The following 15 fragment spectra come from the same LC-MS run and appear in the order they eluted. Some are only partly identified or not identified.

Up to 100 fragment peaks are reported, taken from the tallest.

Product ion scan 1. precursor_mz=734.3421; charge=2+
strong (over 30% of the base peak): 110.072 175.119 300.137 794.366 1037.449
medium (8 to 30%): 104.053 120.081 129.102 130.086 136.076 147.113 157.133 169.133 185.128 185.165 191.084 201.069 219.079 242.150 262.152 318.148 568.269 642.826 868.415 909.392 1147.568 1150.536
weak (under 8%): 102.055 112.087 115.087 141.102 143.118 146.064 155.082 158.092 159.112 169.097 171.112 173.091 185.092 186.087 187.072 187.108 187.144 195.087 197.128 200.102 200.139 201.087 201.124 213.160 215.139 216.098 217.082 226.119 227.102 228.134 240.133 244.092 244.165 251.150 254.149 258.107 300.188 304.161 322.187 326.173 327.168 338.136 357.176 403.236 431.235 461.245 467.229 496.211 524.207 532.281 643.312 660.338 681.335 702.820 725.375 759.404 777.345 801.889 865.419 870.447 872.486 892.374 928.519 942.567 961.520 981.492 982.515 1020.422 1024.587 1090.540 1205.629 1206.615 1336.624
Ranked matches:
1. MSVIQDPETYER (0.99)
Calculated monoisotopic mass: 1466.6711 Da
Mass error: -1.0 ppm
Bond coverage: 10 of 11
Order not fixed by the main ion series: P7-E8
Assignments:
y1 +R: 175.119
y2 +E: 304.161
y3 +Y: 467.229
y4 +T: 568.269
y6 +PE: 794.366
y7 +D: 909.392
y8 +Q: 1037.449
y9 +I: 1150.536
y11 +SV: 1336.624
b2 +MS: 219.079
b3 +V: 318.148
b4 +I: 431.235
y1-NH3: 158.092
y6-NH3: 777.345
y7-NH3: 892.374
y8-NH3: 1020.422
b2-H2O: 201.069
b3-H2O: 300.137
a2: 191.084
a4: 403.236
int SV-CO: 159.112
int SV-H2O: 169.097
int VI-CO: 185.165
int SV: 187.108
int VI: 213.160
int QD-CO: 216.098
int PE: 227.102
int IQ: 242.150
int QD: 244.092
int IQD: 357.176
imm. E: 102.055
imm. M: 104.053
imm. R-NH3: 112.087
imm. Y: 136.076

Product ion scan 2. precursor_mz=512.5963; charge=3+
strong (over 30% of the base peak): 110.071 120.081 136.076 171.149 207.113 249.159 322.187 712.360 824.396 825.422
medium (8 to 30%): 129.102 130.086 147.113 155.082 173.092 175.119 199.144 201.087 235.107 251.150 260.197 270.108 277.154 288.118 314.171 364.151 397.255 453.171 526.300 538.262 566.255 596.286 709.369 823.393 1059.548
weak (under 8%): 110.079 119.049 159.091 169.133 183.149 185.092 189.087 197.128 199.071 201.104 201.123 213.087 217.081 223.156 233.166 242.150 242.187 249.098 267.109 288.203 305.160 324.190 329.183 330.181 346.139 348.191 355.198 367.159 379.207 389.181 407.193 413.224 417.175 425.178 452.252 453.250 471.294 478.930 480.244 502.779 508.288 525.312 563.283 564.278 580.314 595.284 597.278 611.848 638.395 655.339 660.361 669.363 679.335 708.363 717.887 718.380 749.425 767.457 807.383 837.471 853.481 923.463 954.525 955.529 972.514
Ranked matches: not identified

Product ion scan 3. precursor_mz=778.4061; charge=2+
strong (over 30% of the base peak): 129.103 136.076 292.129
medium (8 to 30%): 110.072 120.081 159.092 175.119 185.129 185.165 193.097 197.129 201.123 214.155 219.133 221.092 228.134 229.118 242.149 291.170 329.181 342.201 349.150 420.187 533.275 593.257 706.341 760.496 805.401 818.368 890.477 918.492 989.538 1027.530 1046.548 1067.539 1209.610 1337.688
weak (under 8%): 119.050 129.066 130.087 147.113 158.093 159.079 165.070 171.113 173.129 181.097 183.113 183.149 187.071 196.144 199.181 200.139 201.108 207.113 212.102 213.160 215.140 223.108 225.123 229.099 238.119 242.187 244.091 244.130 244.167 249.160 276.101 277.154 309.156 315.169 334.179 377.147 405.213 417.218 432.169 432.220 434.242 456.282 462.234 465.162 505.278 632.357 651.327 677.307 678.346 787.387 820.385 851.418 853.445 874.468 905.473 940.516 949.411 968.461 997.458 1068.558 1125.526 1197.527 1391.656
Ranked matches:
1. VLKDEGYIAGYQIS (0.99)
Calculated monoisotopic mass: 1554.7930 Da
Mass error: +3.0 ppm
Bond coverage: 8 of 13
Order not fixed by the main ion series: V1-L2, K3-D4, E5-Y7, I13-S14
Assignments:
y2 +IS: 219.133
b2 +VL: 213.160
b4 +KD: 456.282
b7 +EGY: 805.401
b8 +I: 918.492
b9 +A: 989.538
b10 +G: 1046.548
b11 +Y: 1209.610
b12 +Q: 1337.688
y2-H2O: 201.123
y3-H2O: 329.181
y11-H2O: 1197.527
b7-H2O: 787.387
a2: 185.165
int IAG: 242.149
int AGY: 292.129
int GYQ: 349.150
int YQI: 405.213
int AGYQ: 420.187
int GYQI: 462.234
int DEGY: 465.162
imm. Y: 136.076

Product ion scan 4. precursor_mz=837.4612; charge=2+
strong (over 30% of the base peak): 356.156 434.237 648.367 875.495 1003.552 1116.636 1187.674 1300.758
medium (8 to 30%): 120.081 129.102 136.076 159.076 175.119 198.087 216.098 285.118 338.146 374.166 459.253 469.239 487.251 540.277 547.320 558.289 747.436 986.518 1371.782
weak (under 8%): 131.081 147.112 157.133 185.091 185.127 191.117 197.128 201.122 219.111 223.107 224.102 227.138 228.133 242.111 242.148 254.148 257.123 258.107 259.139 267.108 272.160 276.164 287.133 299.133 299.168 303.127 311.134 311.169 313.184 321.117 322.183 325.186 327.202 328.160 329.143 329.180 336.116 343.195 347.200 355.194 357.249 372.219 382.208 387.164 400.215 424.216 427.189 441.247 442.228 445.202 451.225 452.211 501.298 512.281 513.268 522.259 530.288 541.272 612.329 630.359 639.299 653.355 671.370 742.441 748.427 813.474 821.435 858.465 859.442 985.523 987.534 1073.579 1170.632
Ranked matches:
1. AAGGALN[+0.9840]LQQVTISATR with an M+2 precursor (0.80)
2. AAGGALNLQQVTISATR with an M+3 precursor (0.05)
Deamidation and a 13C precursor both add about 1 Da.
Assignments (first sequence):
y1 +R: 175.119
y2 +T: 276.164
y3 +A: 347.200
y4 +S: 434.237
y5 +I: 547.320
y6 +T: 648.367
y7 +V: 747.436
y8 +Q: 875.495
y9 +Q: 1003.552
y10 +L: 1116.636
b4: 257.123
b5 +A: 328.160
b6 +L: 441.247
y2-NH3: 259.139
y5-NH3: 530.288
y6-H2O: 630.359
y8-NH3: 858.465
y9-NH3: 986.518
int GAL: 242.148
int ISA-H2O: 254.148
int ISA: 272.160
int QVT-H2O: 311.169
int QVT: 329.180

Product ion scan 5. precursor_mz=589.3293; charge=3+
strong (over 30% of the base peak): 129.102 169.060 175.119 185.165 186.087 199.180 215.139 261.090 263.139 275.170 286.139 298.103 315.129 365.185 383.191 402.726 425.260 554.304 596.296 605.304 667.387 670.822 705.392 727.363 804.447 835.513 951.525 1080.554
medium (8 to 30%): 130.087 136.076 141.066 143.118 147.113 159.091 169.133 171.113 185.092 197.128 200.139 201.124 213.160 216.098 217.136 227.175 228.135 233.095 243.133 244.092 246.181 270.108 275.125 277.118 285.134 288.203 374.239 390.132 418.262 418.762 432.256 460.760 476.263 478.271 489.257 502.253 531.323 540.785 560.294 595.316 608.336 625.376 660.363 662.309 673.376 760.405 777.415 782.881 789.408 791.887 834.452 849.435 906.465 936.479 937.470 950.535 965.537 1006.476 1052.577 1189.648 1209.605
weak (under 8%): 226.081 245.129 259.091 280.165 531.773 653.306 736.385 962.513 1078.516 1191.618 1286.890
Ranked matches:
1. VINIHHSFLPSFVGAK (0.98)
Calculated monoisotopic mass: 1764.9675 Da
Mass error: -0.8 ppm
Bond coverage: 9 of 15
Order not fixed by the main ion series: V1-I2, N3-H5, F8-L9, S11-F12, G14-A15
Assignments:
y1 +K: 147.113
y3 +GA: 275.170
y4 +V: 374.239
y6 +SF: 608.336
y7 +P: 705.392
y9 +FL: 965.537
y10 +S: 1052.577
y11 +H: 1189.648
y11²⁺: 595.316
y14²⁺ +NIH: 777.415
b2 +VI: 213.160
y1-H2O: 129.102
y1-NH3: 130.087
y2-H2O: 200.139
y2-NH3: 201.124
a2: 185.165

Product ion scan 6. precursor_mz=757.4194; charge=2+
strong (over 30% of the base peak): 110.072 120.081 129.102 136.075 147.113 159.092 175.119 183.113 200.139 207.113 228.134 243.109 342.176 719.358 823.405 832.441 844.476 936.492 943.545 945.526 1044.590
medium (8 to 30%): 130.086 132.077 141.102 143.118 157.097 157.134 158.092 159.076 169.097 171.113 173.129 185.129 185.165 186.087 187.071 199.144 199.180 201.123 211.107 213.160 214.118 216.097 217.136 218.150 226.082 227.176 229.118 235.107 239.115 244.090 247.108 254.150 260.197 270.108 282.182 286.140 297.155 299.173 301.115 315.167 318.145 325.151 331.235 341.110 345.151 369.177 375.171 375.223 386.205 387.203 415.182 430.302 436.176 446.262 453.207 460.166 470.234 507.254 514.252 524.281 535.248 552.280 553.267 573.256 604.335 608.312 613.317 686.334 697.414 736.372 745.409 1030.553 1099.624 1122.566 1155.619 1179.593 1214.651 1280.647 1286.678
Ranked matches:
1. LNADGVVVADEVLAK with an M+1 precursor (0.99)
Calculated monoisotopic mass: 1511.8195 Da
Bond coverage: 10 of 14
Order not fixed by the main ion series: L1-N2, G5-V6, A9-E11
Assignments:
y1 +K: 147.113
y2 +A: 218.150
y3 +L: 331.235
y4 +V: 430.302
y7 +ADE: 745.409
y8 +V: 844.476
y9 +V: 943.545
y11 +GV: 1099.624
y12 +D: 1214.651
b2 +LN: 228.134
b3 +A: 299.173
y1-H2O: 129.102
y1-NH3: 130.086
y2-NH3: 201.123
b2-NH3: 211.107
b5-H2O: 453.207
b6-H2O: 552.280
b6-NH3: 553.267
a2: 200.139
int VAD: 286.140
int NAD: 301.115
int VADE: 415.182

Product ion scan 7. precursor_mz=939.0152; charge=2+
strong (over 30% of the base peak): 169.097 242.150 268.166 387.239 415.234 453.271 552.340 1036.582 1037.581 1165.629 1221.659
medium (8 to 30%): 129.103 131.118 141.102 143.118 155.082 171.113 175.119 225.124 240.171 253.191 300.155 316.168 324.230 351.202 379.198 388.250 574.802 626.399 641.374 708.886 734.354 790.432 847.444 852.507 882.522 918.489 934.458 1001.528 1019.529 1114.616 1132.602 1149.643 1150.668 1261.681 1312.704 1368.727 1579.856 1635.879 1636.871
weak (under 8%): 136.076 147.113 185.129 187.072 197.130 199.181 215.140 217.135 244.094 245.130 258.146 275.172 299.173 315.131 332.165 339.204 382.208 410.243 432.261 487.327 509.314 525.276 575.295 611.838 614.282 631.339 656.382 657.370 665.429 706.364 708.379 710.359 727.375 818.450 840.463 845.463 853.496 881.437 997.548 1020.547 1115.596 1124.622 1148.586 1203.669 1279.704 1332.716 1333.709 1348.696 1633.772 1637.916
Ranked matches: not identified

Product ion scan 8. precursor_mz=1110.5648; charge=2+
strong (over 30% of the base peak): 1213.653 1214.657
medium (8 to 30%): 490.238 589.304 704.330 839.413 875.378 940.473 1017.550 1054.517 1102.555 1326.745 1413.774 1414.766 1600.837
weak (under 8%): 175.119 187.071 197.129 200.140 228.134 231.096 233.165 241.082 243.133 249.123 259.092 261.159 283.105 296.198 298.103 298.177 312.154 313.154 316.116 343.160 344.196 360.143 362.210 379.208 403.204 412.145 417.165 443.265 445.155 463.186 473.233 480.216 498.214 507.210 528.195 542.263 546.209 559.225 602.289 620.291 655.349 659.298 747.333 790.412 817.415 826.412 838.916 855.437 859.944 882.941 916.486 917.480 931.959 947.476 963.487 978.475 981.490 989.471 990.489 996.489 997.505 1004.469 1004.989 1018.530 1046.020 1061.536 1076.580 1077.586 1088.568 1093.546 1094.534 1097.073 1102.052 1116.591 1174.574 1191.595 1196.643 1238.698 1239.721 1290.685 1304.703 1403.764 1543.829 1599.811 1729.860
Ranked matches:
1. IFTEEGESIPVTVLDVSNNR with an M+1 precursor (0.99)
Calculated monoisotopic mass: 2218.1117 Da
Bond coverage: 15 of 19
Order not fixed by the main ion series: I1-F2, G6-E7
Assignments:
y1 +R: 175.119
y3 +NN: 403.204
y4 +S: 490.238
y5 +V: 589.304
y6 +D: 704.330
y7 +L: 817.415
y8 +V: 916.486
y9 +T: 1017.550
y10 +V: 1116.591
y11 +P: 1213.653
y12 +I: 1326.745
y13 +S: 1413.774
y15 +GE: 1599.811
b2 +IF: 261.159
b3 +T: 362.210
b5 +EE: 620.291
b16: 1729.860
y11-NH3: 1196.643
y12-NH3²⁺: 655.349
b3-H2O: 344.196
b4-H2O: 473.233
b5-H2O: 602.289
b6-H2O: 659.298
b8-H2O: 875.378
a2: 233.165
int EEG-H2O: 298.103
int SIP: 298.177
int EEG: 316.116
int EEGE: 445.155
int FTEE: 507.210
y11 M+1: 1214.657
y13 M+1: 1414.766

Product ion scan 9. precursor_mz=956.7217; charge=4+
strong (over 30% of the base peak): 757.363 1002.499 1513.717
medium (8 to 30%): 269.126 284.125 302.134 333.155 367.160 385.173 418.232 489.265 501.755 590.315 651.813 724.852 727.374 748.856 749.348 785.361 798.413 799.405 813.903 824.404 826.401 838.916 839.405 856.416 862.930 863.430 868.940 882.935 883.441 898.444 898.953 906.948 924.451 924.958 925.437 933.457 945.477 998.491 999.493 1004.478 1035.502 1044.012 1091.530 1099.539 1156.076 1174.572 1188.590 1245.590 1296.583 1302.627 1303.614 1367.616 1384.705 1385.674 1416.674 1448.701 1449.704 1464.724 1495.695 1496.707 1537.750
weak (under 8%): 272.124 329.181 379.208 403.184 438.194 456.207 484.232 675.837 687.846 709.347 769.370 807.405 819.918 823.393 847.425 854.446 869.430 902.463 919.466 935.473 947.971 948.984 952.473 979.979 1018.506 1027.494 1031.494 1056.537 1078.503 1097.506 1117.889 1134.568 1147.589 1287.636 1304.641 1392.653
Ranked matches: unknown

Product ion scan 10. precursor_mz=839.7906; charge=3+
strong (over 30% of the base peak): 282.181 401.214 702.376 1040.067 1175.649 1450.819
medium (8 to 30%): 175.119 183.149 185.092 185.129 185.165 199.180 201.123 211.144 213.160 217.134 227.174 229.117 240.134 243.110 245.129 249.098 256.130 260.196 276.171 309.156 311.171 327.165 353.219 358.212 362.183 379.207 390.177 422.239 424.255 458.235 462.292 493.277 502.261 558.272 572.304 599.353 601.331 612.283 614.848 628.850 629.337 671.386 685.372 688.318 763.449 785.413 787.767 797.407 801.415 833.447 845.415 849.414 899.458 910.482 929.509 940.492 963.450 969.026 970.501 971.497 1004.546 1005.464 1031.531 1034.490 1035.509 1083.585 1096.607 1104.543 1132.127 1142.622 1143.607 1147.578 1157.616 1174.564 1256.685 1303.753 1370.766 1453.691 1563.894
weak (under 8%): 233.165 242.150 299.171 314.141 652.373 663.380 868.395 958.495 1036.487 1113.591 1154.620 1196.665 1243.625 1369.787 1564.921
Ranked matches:
1. IPFLQSDKVDLILANM[+15.9949]TVTPER with an M+1 precursor (0.99)
Calculated monoisotopic mass: 2515.3356 Da
Bond coverage: 16 of 21
Order not fixed by the main ion series: I1-P2, L4-Q5, S6-D7, V9-D10, P20-E21
Assignments:
y1 +R: 175.119
y3 +PE: 401.214
y4 +T: 502.261
y5 +V: 601.331
y6 +T: 702.376
y7 +M[+15.9949]: 849.414
y8 +N: 963.450
y9 +A: 1034.490
y10 +L: 1147.578
b2 +IP: 211.144
b3 +F: 358.212
b5 +LQ: 599.353
b7 +SD: 801.415
b8 +K: 929.509
b10 +VD: 1143.607
b10²⁺: 572.304
b11 +L: 1256.685
b11²⁺: 628.850
b12 +I: 1369.787
y8-CH4SO: 899.458
y9-CH4SO: 970.501
y10-CH4SO: 1083.585
y11-CH4SO: 1196.665
y11-NH3: 1243.625
y14-H2O²⁺: 785.413
a2: 183.149
p-H2O³⁺: 833.447
int LAN: 299.171
y9-CH4SO M+1: 971.497

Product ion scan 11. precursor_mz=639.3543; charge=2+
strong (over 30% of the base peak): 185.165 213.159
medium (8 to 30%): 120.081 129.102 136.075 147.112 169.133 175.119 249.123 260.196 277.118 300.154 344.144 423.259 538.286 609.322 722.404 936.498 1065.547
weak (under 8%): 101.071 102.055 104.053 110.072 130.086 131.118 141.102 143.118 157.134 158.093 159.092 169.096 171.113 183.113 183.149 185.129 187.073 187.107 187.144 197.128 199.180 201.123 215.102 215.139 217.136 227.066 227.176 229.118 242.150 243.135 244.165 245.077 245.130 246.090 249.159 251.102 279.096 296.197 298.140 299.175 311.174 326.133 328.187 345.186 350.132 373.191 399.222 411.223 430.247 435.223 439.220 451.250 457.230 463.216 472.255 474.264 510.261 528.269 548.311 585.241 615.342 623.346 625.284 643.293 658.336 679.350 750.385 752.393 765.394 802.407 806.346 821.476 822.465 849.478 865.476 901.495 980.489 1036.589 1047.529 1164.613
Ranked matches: not identified

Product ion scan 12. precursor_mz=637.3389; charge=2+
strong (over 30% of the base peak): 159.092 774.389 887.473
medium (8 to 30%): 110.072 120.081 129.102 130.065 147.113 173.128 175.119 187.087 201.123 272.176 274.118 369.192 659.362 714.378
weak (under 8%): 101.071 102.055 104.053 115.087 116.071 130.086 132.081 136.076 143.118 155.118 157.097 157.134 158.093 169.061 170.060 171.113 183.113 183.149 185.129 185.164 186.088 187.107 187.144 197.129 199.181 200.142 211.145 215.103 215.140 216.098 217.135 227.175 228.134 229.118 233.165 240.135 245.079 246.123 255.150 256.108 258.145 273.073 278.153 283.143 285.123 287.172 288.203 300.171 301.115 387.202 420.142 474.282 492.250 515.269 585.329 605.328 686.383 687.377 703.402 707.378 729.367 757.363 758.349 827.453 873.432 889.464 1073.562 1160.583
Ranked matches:
1. LSWLN[+0.9840]GQWLR (0.99)
Calculated monoisotopic mass: 1272.6615 Da
Mass error: +1.4 ppm
Bond coverage: 8 of 9
Order not fixed by the main ion series: G6-Q7
Assignments:
y1 +R: 175.119
y2 +L: 288.203
y3 +W: 474.282
y5 +GQ: 659.362
y6 +N[+0.9840]: 774.389
y7 +L: 887.473
y8 +W: 1073.562
y9 +S: 1160.583
b2 +LS: 201.123
b3 +W: 387.202
y1-NH3: 158.093
y6-NH3: 757.363
b2-H2O: 183.113
b3-H2O: 369.192
a2: 173.128
int GQ: 186.088
int LN[+0.9840]: 229.118
int SW-CO: 246.123
int SW-H2O: 256.108
int WL-CO: 272.176
int SW: 274.118
int WL: 300.171
int N[+0.9840]GQ: 301.115
imm. Q: 101.071
imm. W: 159.092

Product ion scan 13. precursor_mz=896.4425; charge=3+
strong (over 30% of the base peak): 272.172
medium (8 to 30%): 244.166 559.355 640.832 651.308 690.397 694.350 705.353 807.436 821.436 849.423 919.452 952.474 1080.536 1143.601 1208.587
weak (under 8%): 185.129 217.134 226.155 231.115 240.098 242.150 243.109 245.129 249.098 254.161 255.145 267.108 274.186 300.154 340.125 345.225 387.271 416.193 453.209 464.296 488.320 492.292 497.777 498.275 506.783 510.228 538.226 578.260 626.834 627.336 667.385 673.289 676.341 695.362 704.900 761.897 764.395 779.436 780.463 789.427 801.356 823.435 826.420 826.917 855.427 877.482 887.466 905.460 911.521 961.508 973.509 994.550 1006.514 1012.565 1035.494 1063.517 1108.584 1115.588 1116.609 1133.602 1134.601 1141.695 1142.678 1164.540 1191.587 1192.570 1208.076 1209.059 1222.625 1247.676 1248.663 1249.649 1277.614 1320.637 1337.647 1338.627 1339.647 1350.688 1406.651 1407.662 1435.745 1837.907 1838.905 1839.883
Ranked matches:
1. RPTAQLLMTMHELEGEPFFADPR with an M+1 precursor (0.99)
Calculated monoisotopic mass: 2685.3043 Da
Bond coverage: 12 of 22
Order not fixed by the main ion series: R1-P2, T3-L6, G15-E16, P17-D21, P22-R23
Assignments:
y2 +PR: 272.172
y7: 849.423
y9 +GE: 1035.494
y10 +E: 1164.540
y11 +L: 1277.614
y12 +E: 1406.651
b2 +RP: 254.161
b6: 667.385
b7 +L: 780.463
b8 +M: 911.521
b9 +T: 1012.565
b9²⁺: 506.783
b10 +M: 1143.601
b11²⁺ +H: 640.832
b12²⁺ +E: 705.353
b13²⁺ +L: 761.897
b14²⁺ +E: 826.420
b16 +GE: 1837.907
b16²⁺: 919.452
b21²⁺: 1208.076
y2-NH3: 255.145
y21-NH3²⁺: 1208.587
b9-H2O: 994.550
b9-H2O²⁺: 497.777
b9-NH3²⁺: 498.275
int LEG: 300.154
int PFFAD: 578.260
b14²⁺ M+1: 826.917
y12 M+1: 1407.662
b16 M+1: 1838.905

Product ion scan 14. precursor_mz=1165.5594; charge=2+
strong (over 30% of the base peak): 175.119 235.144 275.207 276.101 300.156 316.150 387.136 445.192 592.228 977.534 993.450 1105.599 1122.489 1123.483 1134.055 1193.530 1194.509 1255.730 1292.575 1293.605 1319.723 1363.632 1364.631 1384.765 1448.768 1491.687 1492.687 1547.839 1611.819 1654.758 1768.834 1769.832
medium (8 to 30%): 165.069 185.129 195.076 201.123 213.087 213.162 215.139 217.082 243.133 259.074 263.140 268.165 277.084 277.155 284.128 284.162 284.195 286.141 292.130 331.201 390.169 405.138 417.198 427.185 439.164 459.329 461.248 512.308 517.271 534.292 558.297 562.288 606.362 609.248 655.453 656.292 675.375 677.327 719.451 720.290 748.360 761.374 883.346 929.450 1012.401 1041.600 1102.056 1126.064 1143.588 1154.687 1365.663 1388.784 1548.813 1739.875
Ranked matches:
1. YVEGLLYQAVAENMASEQSAR with an M+1 precursor (0.99)
Calculated monoisotopic mass: 2328.1056 Da
Bond coverage: 12 of 20
Order not fixed by the main ion series: Y1-V2, E3-L5, A9-V10, N13-M14, S16-E17, Q18-A20
Assignments:
y1 +R: 175.119
y4 +QSA: 461.248
y6 +SE: 677.327
y7 +A: 748.360
y9 +NM: 993.450
y10 +E: 1122.489
y11 +A: 1193.530
y13 +AV: 1363.632
y14 +Q: 1491.687
y15 +Y: 1654.758
b2 +YV: 263.140
b5 +EGL: 562.288
b6 +L: 675.375
a2: 235.144
a5: 534.292
int VEG: 286.141
int EGL: 300.156
y10 M+1: 1123.483
y13 M+1: 1364.631
y14 M+1: 1492.687

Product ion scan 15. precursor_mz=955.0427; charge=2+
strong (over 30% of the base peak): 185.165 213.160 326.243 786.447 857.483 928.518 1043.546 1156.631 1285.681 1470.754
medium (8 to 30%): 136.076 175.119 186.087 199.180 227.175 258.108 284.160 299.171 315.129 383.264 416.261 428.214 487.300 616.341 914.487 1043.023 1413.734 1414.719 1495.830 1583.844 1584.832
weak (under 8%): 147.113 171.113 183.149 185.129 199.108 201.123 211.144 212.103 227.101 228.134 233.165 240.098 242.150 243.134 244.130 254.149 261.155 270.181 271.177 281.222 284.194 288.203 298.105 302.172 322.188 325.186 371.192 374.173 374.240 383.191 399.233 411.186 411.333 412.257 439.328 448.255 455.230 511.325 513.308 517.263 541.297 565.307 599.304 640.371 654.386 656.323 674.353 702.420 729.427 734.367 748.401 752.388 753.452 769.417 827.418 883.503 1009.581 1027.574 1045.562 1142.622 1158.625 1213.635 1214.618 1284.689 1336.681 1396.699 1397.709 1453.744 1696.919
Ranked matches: no peptide assigned

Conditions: Proteolysis was carried out with trypsin. Instrument used: Q Exactive.